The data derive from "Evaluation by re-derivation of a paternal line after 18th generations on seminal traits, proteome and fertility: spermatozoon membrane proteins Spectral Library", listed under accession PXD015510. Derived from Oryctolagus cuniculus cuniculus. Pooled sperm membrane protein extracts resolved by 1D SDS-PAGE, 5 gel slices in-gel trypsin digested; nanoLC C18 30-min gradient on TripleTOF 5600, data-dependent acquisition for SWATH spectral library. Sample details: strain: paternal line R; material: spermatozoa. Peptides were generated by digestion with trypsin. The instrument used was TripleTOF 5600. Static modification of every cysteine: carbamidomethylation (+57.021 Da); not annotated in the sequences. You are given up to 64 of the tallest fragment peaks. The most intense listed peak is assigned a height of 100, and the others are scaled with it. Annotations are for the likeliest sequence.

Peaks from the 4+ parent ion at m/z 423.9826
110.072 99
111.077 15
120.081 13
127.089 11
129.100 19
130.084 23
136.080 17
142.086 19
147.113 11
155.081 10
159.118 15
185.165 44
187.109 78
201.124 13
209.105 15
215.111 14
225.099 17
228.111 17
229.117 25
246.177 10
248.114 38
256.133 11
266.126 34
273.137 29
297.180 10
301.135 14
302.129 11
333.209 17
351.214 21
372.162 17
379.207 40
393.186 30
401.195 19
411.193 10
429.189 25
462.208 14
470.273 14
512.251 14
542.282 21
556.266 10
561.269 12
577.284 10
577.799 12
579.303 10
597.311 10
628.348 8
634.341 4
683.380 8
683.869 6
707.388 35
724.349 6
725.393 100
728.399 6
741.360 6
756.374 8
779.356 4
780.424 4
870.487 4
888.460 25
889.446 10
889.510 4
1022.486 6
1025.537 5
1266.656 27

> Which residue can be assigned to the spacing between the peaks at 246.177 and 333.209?
Observed 87.032, residue mass 87.032, matched to serine (S).

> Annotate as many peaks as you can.
110.072 imm. H | 111.077 imm. H 13C | 129.100 y1-H2O | 130.084 y1-NH3 | 147.113 y1 | 185.165 a2 | 246.177 y2 | 266.126 int GAH | 333.209 y3 | 379.207 int IGAH | 393.186 int PGTH | 429.189 int GAHY | 470.273 y4 | 577.284 y11 2+ | 628.348 y6 | 683.380 y13 2+ | 707.388 y7-H2O | 725.393 y7 | 888.460 y8 | 1025.537 y9 | 1266.656 y12

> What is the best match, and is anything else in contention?
VIDVIGAHYPGTHSVK [high]